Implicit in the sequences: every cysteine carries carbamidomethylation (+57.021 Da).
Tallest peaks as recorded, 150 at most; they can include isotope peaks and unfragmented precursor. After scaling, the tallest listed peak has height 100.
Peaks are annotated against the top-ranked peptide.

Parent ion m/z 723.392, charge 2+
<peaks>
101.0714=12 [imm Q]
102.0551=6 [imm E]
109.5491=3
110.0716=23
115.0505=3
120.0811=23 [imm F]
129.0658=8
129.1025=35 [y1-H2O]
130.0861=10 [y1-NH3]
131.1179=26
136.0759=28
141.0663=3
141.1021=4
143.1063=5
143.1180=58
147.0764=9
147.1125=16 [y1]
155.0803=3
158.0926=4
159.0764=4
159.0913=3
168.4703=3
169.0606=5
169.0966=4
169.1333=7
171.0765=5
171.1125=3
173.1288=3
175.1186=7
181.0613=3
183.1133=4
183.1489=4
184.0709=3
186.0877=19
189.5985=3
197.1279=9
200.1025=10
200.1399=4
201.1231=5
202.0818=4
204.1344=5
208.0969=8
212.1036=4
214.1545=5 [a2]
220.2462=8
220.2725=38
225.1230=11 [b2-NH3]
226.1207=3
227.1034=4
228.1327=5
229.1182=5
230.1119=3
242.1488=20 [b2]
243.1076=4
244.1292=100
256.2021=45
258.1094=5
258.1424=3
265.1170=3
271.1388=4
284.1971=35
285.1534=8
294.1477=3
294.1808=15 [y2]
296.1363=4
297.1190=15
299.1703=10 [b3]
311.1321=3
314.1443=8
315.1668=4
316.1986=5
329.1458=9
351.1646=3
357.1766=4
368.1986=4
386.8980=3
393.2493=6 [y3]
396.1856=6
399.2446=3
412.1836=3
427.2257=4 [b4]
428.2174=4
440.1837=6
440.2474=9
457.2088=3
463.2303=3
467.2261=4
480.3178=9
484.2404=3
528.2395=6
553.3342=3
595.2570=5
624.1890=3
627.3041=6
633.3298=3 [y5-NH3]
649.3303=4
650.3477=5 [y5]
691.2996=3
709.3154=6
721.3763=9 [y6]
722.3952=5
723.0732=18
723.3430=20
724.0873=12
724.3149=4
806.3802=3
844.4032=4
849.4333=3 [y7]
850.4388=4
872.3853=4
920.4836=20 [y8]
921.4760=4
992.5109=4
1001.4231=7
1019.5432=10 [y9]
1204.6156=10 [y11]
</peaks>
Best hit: IQGQVAQAQEVFK (confidence 0.99)
Modified residues: none | Chemical formula: C64H104N18O20 | Matched intensity: 22% | Bond coverage: 10 of 12 | Protein's organism: Plasmodium falciparum | Observed mass: 1444.769 Da

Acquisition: Organism of origin: Plasmodium falciparum 3D7. Experimental condition: genotype: episomal PfRbx1-myc expression; treatment: Myc-Trap immunoprecipitation; extract: anti-Myc immunoprecipitate eluate. The peptides come from proteins digested with trypsin. Instrument = Q Exactive HF; fragmentation = HCD.